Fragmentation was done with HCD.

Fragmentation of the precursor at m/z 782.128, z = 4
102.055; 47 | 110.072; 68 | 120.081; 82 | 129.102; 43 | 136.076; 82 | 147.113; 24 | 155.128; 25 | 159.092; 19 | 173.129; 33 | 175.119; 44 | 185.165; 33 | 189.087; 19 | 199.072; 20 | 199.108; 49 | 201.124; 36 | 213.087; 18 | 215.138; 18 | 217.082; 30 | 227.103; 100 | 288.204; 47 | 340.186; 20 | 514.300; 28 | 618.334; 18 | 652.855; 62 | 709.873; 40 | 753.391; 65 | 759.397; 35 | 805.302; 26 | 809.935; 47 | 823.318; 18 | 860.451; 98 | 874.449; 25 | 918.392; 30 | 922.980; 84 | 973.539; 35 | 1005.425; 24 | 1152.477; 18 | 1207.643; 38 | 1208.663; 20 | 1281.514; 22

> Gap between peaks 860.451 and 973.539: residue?
The two peaks differ by 113.088; this matches leucine or isoleucine (L/I), residue mass 113.084.

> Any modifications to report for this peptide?
No, none.

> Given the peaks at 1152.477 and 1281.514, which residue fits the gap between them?
The gap is 129.037, which matches glutamate (E), residue mass 129.043.

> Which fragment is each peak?
y1 +R 175.119, y2 +L 288.204, y4 +PE 514.300, y7 +SSA 759.397, y8 +T 860.451, y9 +I 973.539, y11 +PH 1207.643, y12(2+) +P 652.855, y14(2+) +GG 709.873, y15(2+) +S 753.391, y16(2+) +L 809.935, y17(2+) +E 874.449, y18(2+) +P 922.980, b8 823.318, b11 +LSE 1152.477, b12 +E 1281.514, b8-H2O 805.302, b9-H2O 918.392, b10-H2O 1005.425, int SL-CO 173.129, int TS 189.087, int SE-H2O 199.072, int EP-CO 199.108, int SL 201.124, int IT 215.138, int SE 217.082, int EP 227.103, int PEL 340.186, imm. E 102.055, imm. H 110.072, imm. Y 136.076

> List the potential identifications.
1. SYSHSSSSLSEEPELSGGPPHITSSAPELR | very strong

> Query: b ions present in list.
b8, b11 and b12.

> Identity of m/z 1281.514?
The peak at m/z 1281.514 is assigned to b12, which represents the first 12 residues (SYSHSSSSLSEE), charge 1+.

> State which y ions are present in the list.
y1, y2, y4, y7, y8, y9, y11, y12, y14, y15, y16, y17 and y18.

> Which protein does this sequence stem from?
Extended synaptotagmin-1 (ESYT1, Q9BSJ8), residues 926 to 955.